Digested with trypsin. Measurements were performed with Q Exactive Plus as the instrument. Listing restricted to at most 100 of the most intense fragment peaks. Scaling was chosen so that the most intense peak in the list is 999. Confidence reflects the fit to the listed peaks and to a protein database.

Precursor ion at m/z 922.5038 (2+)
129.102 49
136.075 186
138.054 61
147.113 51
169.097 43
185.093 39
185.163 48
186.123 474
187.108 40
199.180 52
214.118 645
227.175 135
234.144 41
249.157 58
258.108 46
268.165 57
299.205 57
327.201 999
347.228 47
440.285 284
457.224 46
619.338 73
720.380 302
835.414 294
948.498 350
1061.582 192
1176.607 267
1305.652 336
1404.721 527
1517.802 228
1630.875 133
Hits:
1. NVLIVEDIIDTGNTLSK (confidence 99%)
PTMs: none; Calculated monoisotopic mass: 1842.9939 Da; Mass error: -0.4 ppm; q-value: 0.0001; From protein: Hypoxanthine phosphoribosyltransferase (PBANKA_1210800, A0A509AN79); Organism: Plasmodium berghei; Residues whose order the peaks leave open: N1-V2, G12-T14
What each peak is:
- y1-H2O, 129.102
- y1, 147.113
- a2, 186.123
- internal-LI-CO, 199.180
- b2, 214.118
- internal-LI, 227.175
- y2, 234.144
- a3, 299.205
- b3, 327.201
- y3, 347.228
- b4, 440.285
- y6, 619.338
- y7, 720.380
- y8, 835.414
- y9, 948.498
- y10, 1061.582
- y11, 1176.607
- y12, 1305.652
- y13, 1404.721
- y14, 1517.802
- y15, 1630.875